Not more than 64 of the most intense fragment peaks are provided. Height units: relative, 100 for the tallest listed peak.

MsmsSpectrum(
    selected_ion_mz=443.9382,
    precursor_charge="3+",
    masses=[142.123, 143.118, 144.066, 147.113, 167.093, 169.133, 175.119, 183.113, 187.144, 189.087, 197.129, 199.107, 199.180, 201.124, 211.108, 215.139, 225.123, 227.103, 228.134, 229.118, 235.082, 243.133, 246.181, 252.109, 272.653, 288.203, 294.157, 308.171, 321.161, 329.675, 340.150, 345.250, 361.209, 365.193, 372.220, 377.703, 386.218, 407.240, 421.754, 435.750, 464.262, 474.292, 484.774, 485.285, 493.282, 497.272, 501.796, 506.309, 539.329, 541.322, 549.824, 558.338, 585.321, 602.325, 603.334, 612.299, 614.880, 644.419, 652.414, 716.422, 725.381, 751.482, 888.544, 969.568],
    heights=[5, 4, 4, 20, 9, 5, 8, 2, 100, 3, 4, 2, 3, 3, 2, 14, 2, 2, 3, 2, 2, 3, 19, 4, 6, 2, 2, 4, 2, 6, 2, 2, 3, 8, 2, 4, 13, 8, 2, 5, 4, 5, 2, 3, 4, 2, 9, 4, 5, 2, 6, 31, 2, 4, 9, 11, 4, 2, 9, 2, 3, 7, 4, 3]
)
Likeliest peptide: TILNHVLH(cam)VVK 90%
Modifications: carbamidomethylation on H8; Molecular formula: C61H104N18O15; Calculated monoisotopic mass: 1328.7929 Da; Error: -0.1 ppm; Explained intensity: 64%; Cleavages seen: 10 of 10; Source protein: Serine-protein kinase ATM (ATM, Q13315); Species: Homo sapiens; Order not fixed by the main ion series: none
Assignments:
147.11,y1
187.14,a2
197.13,b2-H2O
215.14,b2
228.13,int LN
246.18,y2
252.11,int NH
294.16,int H(cam)V
308.17,int LH(cam)
345.25,y3
365.19,int LNH
407.24,int VLH(cam)
464.26,int LNHV
484.77,b8-NH3^2+
493.28,b8^2+
501.80,y8^2+
506.31,int VLH(cam)V
539.33,y4
549.82,y9-NH3^2+
558.34,y9^2+
614.88,y10^2+
652.41,y5
751.48,y6
888.54,y7

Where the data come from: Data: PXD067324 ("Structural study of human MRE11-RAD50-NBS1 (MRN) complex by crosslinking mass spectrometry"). The biological material was derived from Homo sapiens. Conditions of this sample: material: purified recombinant MRN complex with ATM and DNA; strain: Expi293F (expression host); treatment: BS3 crosslinking with 80 bp dsDNA, ATP and ATM; extract: in-gel trypsin digest. Cleavage enzyme: trypsin. Data acquired on Orbitrap Exploris 480. The peak lists were processed by MaxQuant, which moves fragments of known charge to their 1+ m/z.